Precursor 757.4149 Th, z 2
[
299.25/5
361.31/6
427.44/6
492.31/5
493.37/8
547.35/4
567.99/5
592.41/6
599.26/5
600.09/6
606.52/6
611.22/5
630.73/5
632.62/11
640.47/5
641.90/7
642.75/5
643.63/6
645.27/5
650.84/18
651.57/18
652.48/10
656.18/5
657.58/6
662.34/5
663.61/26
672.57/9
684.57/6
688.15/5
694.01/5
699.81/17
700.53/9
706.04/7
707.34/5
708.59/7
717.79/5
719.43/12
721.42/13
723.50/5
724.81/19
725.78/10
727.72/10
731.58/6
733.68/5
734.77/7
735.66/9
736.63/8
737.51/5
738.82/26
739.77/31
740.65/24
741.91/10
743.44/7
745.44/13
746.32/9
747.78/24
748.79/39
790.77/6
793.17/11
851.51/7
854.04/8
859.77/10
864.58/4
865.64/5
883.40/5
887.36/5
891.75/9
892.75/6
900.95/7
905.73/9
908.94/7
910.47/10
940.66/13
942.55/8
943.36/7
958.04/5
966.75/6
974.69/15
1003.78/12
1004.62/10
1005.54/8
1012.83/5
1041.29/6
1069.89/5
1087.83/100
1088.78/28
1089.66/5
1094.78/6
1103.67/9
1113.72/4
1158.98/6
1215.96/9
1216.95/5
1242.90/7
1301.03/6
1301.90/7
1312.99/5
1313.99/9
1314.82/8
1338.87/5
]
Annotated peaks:
299.25: b3
361.31: y4-NH3
427.44: b4
493.37: y5
672.57: y13²⁺
719.43: y7
724.81: b7
725.78: b7+i
748.79: precursor-H2O²⁺
891.75: y9 or b9-NH3
1003.78: b10-H2O
1087.83: y11
1088.78: y11+i
1215.96: y12
1216.95: y12+i
Proposed sequence: VAQQPVTALIDGSSK (0.98)
Formula: C65H112N18O23
Precursor mass error: +0.3 ppm
Share of listed intensity explained: 28%
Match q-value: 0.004
Order taken from the database: V1-A2, P5-T7, D11-K15

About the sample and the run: Organism of origin: Selaginella moellendorffii. Recorded for this sample: run type: fraction series; material: green tissue; extract: native protein extract, size exclusion chromatography; fraction: SEC fraction 03. Cleaved with trypsin. What were the spectra measured on? Orbitrap Fusion Lumos. Expect fragment mass errors of up to 0.5 m/z.